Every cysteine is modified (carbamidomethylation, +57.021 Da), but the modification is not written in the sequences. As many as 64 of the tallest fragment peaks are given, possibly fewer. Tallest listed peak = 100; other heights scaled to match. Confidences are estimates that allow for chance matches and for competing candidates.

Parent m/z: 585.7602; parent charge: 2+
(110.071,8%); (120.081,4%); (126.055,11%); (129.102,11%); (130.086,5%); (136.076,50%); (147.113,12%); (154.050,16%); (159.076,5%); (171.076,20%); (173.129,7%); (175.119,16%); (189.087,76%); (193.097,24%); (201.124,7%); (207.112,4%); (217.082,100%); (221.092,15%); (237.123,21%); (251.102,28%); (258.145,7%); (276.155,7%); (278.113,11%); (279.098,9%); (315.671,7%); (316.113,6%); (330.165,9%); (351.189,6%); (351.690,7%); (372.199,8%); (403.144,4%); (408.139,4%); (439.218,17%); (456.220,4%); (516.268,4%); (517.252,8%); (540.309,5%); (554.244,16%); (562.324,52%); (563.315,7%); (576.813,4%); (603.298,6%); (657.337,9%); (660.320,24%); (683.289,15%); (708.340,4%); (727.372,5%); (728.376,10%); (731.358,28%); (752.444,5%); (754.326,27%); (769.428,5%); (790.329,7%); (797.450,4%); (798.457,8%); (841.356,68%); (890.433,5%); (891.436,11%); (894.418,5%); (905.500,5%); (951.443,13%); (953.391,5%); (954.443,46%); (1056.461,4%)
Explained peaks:
147.113: y(1)+
276.155: y(2)+
439.218: y(3)+
554.244: y(4)+
683.289: y(5)+
754.326: y(6)+
841.356: y(7)+
954.443: y(8)+
217.082: b(2)+
330.165: b(3)+
129.102: y(1)-H2O+
130.086: y(1)-NH3+
258.145: y(2)-H2O+
189.087: a(2)+
159.076: internal SA
173.129: internal LS-CO
201.124: internal LS
251.102: internal DY-CO
279.098: internal DY
316.113: internal AED
403.144: internal SAED
408.139: internal EDY
136.076: Y immonium
Possible sequences:
1) SELSAEDYEK, 99%
Chemical formula: C49H75N11O22; Calculated monoisotopic mass: 1169.5088 Da; Precursor mass error: -2.5 ppm; Explained intensity: 56%; Species: Phaffia rhodozyma

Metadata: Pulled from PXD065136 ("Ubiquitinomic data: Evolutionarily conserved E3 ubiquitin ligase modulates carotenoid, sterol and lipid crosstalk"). The biological source of the sample is Phaffia rhodozyma. Peptides were produced with trypsin as the protease. The mass spectrometer used was Q Exactive HF-X, with HCD as the fragmentation method.